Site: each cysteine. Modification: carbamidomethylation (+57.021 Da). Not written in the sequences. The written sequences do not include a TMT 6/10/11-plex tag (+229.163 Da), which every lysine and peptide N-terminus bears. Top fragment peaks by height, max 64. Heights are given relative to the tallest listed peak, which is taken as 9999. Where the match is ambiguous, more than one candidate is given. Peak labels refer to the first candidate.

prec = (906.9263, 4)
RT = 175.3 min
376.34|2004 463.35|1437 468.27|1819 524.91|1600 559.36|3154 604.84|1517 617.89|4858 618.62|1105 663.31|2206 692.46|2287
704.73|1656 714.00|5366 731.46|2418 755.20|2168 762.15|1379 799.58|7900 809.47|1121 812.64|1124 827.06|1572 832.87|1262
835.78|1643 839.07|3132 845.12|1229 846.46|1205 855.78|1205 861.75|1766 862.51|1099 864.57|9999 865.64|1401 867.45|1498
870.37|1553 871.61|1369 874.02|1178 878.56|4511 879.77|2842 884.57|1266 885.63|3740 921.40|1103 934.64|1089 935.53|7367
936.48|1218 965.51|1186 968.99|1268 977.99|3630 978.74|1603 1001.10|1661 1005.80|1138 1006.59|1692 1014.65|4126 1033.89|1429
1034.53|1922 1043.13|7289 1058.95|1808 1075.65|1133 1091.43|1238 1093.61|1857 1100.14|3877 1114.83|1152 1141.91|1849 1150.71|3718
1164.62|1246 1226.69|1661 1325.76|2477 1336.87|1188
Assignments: 864.57 is y6; 799.58 is b13 2+; 935.53 is y7; 1043.13 is y19 2+; 714.00 is b11 2+; 878.56 is b6; 1014.65 is y18 2+; 1100.14 is y20 2+; 1150.71 is y21 2+; 977.99 is b16 2+; 1325.76 is b10; 731.46 is b5; 692.46 is y4; 376.34 is y1; 1093.61 is y9; 468.27 is y7 2+; 1006.59 is y8; 1226.69 is b9; 827.06 is y15-H2O 2+; 463.35 is y2; 865.64 is y6 isotope; 1164.62 is y10; 936.48 is y7 isotope; 846.46 is y6-H2O; 1336.87 is b24-H2O 2+; 965.51 is b7
Sequence: GSDELFSTCVTNGPFIMSSNSASAAN(deam)GNDSK [high]
Modifications: deamidation on N26 | Chemical formula: C145[13C]8H240N38[15N]2O57S2 | Monoisotopic mass: 3623.6762 Da | Share of listed intensity explained: 56% | Protein match: Polypyrimidine tract-binding protein 1 (PTBP1, P26599) | Protein positions: 15-45 | Order not shown by the fragments: G1-L5, T8-C9, P14-I16, M17-S21, N26-G27, N28-D29

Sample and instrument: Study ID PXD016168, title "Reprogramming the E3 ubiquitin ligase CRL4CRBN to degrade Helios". Sample organism: Homo sapiens. The sample: run type: fraction series; strain: Jurkat; material: cells; health: T-cell acute lymphoblastic leukemia cell line; time: 4 hours; tmt channels: vehicle (DMSO) x3, ALV1 1 µM, ALV2 1 µM; fraction: 18. The digesting enzyme was trypsin. The fragmentation method was CID, and the measurements were made on Orbitrap Fusion Lumos. The fragment scans are low resolution (about ±0.5 m/z).